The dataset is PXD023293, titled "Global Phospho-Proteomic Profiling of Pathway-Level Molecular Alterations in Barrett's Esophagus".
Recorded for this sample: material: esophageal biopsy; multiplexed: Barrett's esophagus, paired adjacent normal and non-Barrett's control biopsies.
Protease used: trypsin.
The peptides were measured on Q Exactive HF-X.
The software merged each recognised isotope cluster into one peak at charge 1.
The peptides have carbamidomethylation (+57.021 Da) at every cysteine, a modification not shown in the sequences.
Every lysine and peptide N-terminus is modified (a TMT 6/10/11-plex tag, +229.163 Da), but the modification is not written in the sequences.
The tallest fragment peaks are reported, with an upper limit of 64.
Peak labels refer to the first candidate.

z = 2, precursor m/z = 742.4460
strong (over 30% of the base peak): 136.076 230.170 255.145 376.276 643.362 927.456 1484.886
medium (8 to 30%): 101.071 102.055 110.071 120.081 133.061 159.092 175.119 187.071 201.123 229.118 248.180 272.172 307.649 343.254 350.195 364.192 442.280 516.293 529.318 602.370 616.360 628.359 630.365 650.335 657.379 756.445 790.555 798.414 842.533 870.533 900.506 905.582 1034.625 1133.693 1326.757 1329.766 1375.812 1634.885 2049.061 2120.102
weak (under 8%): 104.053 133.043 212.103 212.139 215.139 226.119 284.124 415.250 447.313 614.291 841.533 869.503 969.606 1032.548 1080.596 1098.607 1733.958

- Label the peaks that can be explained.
  175.119 (y1 +R); 272.172 (y2 +P); 516.293 (y4 +PF); 841.533 (y7 +LLV); 415.250 (b2 +GQ); 643.362 (b4 +LD); 756.445 (b5 +L); 255.145 (y2-NH3); 101.071 (imm. Q); 120.081 (imm. F); 230.170 (intact tag)

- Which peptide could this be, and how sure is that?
  GQLDLLVPFPR, 99%

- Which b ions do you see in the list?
  b2, b4 and b5.

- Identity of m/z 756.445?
  m/z 756.445 is assigned as b5, that is, the first 5 residues (GQLDL), charge 1+.

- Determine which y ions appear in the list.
  y1, y2, y4 and y7.